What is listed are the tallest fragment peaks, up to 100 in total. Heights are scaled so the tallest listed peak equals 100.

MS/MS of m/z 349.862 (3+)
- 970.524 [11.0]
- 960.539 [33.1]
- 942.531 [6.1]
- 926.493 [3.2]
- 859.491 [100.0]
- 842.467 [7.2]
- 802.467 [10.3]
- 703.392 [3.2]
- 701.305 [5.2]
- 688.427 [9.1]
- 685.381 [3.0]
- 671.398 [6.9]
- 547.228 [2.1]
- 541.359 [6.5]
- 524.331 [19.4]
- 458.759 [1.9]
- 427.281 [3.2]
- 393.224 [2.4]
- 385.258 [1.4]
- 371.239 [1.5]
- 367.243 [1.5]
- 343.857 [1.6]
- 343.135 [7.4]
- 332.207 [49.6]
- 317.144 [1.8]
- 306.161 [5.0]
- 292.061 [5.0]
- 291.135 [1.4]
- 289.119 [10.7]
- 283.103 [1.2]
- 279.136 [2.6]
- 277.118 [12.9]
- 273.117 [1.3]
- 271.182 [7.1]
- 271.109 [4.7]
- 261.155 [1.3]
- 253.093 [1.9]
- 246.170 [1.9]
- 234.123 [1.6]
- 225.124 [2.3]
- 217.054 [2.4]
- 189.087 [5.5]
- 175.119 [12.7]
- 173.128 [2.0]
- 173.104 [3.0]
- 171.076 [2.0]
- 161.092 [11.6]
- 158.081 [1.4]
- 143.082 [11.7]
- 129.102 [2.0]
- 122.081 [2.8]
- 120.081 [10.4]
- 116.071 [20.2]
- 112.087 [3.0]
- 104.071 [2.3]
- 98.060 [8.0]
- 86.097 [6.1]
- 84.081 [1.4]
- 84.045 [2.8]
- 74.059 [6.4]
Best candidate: STGNFPLRR
Probability correct: 99%
Theoretical neutral mass: 1046.5621 Da; Share of listed intensity explained: 57%; Backbone bonds with an ion: 6 of 8; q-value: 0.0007; Protein: Meckelin (TMEM67, Q5HYA8); Location: 200-208; Organism: Homo sapiens; Observed mass: 1046.564 Da
Labelled peaks: imm(T) at 74.06, imm(L/I) at 86.10, imm(R-NH3) at 112.09, imm(F) at 120.08, a2+ at 161.09, b2-H2O+ at 171.08, y1+ at 175.12, b2+ at 189.09, y4++ at 271.18, p-H2O+++ at 343.86, internal PLR at 367.24, y6-NH3++ at 393.22, y3-NH3+ at 427.28, y4-NH3+ at 524.33, y4+ at 541.36, y5-NH3+ at 671.40, y5+ at 688.43, y6+ at 802.47, y7-NH3+ at 842.47, y7+ at 859.49, y8-H2O+ at 942.53, y8+ at 960.54

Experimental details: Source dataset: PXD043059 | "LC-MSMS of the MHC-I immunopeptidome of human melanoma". Organism(s): Homo sapiens. The samples were not digested with a protease. Instrument used: orbitrap.